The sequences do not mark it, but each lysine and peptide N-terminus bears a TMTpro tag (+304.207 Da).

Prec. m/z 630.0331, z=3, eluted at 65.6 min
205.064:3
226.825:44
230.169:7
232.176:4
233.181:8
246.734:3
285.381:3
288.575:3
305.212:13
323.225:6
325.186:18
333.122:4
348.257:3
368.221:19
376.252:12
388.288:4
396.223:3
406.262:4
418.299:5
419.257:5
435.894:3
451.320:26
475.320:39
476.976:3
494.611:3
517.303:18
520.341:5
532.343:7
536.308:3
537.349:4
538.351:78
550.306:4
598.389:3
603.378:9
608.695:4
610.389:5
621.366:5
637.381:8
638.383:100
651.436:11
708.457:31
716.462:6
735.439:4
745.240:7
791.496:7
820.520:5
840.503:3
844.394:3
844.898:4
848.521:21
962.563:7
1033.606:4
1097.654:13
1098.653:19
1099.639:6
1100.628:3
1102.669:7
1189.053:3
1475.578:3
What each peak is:
* 451.320 = y1
* 538.351 = y2
* 651.436 = y3
* 708.457 = y4
* 376.252 = b1
* 475.320 = b2
* 638.383 = b3
* 735.439 = b4
* 848.521 = b5
* 962.563 = b6
* 1033.606 = b7
* 520.341 = y2-H2O
* 791.496 = y5-CH4SO
* 348.257 = a1
* 610.389 = a3
* 820.520 = a5
* 205.064 = internal M(ox)G
* 325.186 = internal PIN
* 333.122 = internal NAM(ox)
* 396.223 = internal PINA
* 305.212 = intact tag
ID: AVYPINAM(ox)GISK
How sure: 0.99
Not ruled out: nothing close
Modified residues: oxidation on M8 | Elemental formula: C73[13C]14H144N16[15N]4O23S | Calculated monoisotopic mass: 1887.0785 Da | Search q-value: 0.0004 | Protein: UDP-glucose 4-epimerase (capE, Q6MME2) | Taxon: Bdellovibrio bacteriovorus | Neutral mass: 1887.077 Da

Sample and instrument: Derived from Bdellovibrio bacteriovorus HD100. Sample conditions: strain: HD100 and K-12 MG1655; material: cell pellet; genotype: wild type; medium: Ca/HEPES buffer. Enzyme: trypsin. The mass spectrometer was Orbitrap Fusion Lumos.